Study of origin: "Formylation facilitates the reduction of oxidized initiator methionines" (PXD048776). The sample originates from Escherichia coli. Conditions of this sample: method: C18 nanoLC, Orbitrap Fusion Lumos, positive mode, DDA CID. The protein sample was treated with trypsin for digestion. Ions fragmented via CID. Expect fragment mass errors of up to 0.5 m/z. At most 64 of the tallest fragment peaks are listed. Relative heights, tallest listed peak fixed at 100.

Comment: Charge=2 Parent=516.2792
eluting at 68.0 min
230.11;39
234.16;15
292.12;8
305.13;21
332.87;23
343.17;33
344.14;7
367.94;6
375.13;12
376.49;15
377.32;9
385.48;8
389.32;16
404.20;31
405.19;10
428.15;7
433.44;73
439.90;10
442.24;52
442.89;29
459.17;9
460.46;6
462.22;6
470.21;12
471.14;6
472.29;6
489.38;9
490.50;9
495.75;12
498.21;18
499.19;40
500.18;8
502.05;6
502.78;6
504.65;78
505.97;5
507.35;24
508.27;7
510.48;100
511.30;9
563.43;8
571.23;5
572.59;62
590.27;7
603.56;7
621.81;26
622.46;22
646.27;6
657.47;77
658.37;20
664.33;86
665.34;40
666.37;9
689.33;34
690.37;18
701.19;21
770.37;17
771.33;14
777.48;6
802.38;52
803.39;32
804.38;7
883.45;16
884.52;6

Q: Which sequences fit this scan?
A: GAFVSQVLPN
Probability: 98%

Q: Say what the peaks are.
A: 230.11 is y2, 343.17 is y3, 375.13 is b4, 442.24 is y4, 462.22 is b5, 507.35 is precursor-H2O++, 590.27 is b6, 657.47 is y6, 658.37 is y6 M+1, 689.33 is b7, 690.37 is b7 M+1, 802.38 is b8, 803.39 is b8 M+1

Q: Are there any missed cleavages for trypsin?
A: Zero missed sites.

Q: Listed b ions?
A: b4, b5, b6, b7 and b8.

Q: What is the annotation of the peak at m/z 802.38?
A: m/z 802.38, ion b8, the first 8 residues (GAFVSQVL), charge 1+.

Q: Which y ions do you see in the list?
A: y2, y3, y4 and y6.